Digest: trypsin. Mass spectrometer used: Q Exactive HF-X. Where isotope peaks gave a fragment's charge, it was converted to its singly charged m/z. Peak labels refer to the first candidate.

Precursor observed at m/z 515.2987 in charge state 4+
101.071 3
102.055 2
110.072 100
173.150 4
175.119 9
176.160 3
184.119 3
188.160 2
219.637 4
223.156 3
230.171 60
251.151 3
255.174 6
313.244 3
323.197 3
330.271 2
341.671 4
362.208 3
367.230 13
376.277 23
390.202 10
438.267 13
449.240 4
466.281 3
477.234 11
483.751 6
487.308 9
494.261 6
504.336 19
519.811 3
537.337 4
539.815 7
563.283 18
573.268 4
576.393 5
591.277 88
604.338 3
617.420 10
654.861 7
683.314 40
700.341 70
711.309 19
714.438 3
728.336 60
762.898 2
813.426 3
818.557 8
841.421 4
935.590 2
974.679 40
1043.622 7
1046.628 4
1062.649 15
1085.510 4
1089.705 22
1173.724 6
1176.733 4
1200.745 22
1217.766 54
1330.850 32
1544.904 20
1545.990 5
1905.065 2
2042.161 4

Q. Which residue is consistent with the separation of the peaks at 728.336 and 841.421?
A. A difference of 113.085 is observed; it matches leucine or isoleucine (L/I), residue mass 113.084.

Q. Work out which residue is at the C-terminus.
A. That is lysine (K).

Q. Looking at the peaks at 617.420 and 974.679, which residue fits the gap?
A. Subtraction gives 357.259, which matches the residue mass of lysine (K) with a TMT 6/10/11-plex tag (357.258).

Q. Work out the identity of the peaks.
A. 376.277: y1 +K[+229.1629], 504.336: y2 +Q, 617.420: y3 +I, 974.679: y4 +K[+229.1629], 1089.705: y5 +D, 1217.766: y6 +Q, 1330.850: y7 +L, 390.202: b1 +[+229.1629]-C[+57.0215], 477.234: b2 +S, 591.277: b3 +N, 728.336: b4 +H, 841.421: b5 +L, 487.308: y2-NH3, 1200.745: y6-NH3, 573.268: b3-H2O, 711.309: b4-NH3, 362.208: a1, 449.240: a2, 563.283: a3, 700.341: a4, 813.426: a5, 223.156: internal HL-CO, 251.151: internal HL, 714.438: internal LQDK[+229.1629], 101.071: imm(Q), 110.072: imm(H), 230.171: intact tag

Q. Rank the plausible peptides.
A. [+229.1629]-C[+57.0215]SNHLQDK[+229.1629]IQK[+229.1629]
Probability correct: 99%
Runners-up: n/a

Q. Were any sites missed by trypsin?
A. The peptide has 1, after K8.